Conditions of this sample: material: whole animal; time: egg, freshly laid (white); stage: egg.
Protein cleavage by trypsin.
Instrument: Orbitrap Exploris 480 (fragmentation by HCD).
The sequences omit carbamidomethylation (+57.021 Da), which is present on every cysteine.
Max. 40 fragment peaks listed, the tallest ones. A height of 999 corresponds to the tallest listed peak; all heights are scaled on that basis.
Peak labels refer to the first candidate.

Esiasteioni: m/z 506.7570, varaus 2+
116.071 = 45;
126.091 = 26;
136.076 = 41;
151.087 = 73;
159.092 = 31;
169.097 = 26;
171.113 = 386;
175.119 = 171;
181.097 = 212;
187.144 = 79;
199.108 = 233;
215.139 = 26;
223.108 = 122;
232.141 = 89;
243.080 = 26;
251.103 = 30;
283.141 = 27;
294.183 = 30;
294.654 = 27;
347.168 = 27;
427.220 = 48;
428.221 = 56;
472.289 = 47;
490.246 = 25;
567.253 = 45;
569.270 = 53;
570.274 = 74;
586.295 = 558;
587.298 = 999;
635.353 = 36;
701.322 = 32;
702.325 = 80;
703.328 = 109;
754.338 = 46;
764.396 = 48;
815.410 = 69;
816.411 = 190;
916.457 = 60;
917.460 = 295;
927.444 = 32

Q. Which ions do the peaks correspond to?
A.
a2: 171.113
y1: 175.119
b2-H2O: 181.097
b2: 199.108
internal PAN: 283.141
b3-H2O: 294.183
b4: 427.220
y5-NH3: 569.270
y5: 586.295
y6: 701.322

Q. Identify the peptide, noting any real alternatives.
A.
1. PTLDPANER (firm, 98%)

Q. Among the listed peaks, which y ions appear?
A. y1, y5 and y6.

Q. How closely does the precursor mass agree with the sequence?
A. A theoretical m/z of 506.7565 puts the error at +0.9 ppm.